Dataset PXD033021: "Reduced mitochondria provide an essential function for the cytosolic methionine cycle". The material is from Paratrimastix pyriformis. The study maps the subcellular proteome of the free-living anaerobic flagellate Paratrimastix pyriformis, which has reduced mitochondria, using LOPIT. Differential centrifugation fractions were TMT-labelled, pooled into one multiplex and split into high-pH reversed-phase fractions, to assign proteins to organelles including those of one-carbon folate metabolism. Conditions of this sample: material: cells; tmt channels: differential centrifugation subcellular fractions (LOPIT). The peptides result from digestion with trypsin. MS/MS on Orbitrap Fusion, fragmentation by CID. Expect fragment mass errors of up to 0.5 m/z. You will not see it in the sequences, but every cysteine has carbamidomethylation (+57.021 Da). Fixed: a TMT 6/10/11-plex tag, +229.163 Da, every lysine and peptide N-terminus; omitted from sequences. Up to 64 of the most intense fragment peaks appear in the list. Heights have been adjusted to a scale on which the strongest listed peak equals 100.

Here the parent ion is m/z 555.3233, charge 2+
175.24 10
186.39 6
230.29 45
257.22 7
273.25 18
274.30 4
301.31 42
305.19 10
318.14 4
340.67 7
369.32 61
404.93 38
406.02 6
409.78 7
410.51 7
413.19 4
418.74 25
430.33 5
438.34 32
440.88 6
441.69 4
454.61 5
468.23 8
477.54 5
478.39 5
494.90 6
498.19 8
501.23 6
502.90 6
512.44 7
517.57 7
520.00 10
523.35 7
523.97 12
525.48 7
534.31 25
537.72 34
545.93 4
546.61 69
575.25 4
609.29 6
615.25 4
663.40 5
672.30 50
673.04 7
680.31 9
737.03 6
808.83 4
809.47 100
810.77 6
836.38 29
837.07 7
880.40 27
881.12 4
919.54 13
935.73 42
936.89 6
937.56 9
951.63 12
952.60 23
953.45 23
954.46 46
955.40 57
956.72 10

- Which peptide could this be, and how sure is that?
  AHGNAGVVR, 99%

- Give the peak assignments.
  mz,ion
175.24,y1+
257.22,y2-NH3+
273.25,a1+
301.31,b1+
305.19,b4++
369.32,b6++
418.74,b7++
430.33,y4+
438.34,b2+
501.23,y5+
546.61,precursor-H2O++
609.29,b4+
615.25,y6+
663.40,b5-NH3+
672.30,y7+
680.31,b5+
809.47,y8+
836.38,b7+
935.73,b8+
936.89,b8+ iso1

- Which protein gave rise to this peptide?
  60S ribosomal protein L35a-1 (PAPYR_3119, A0ABQ8UT20), residues 76 to 84.

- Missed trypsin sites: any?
  It has none.

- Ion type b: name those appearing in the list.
  b1, b2, b4, b5, b6, b7 and b8.